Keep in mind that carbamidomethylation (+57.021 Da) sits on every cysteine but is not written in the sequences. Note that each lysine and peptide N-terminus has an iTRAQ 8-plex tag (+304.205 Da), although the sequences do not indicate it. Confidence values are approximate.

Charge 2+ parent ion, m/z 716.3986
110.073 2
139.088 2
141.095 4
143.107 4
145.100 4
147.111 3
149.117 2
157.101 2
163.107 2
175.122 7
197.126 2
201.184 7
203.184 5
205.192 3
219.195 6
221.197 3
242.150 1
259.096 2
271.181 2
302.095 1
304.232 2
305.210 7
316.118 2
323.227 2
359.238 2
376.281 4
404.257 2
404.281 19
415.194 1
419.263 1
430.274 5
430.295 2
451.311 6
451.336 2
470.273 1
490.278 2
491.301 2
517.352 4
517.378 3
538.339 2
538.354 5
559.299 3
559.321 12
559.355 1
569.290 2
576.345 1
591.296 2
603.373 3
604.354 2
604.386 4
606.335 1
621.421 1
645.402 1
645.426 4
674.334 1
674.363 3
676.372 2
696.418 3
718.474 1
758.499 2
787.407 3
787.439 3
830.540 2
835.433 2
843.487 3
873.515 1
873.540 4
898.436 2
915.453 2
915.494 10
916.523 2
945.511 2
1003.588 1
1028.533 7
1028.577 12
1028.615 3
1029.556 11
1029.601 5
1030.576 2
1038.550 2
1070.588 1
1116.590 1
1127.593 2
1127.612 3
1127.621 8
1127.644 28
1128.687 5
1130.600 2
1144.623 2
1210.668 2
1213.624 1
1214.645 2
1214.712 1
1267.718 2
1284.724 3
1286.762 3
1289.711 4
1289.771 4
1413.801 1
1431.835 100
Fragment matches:
mz,ion
175.122,y1
674.334,y5
787.407,y6
915.453,y7
1028.533,y8
404.281,b1
517.378,b2
645.426,b3
758.499,b4
569.290,y4-H2O
898.436,y7-NH3
376.281,a1
1431.835,precursor
305.210,tag ion
Proposed peptide: VIQLSWQ(deam)PR
Match confidence: likely, 70%
Other possibilities: something unlisted - long shot, 30%
Measured neutral mass: 1430.783 Da

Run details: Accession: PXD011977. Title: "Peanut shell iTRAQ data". Sample: Arachis hypogaea. Experimental condition: run type: fraction series; material: shell; extract: high-pH reversed-phase peptide fraction; itraq channels: mixed treatment conditions. Digestion protease: trypsin. MS used: TripleTOF 5600.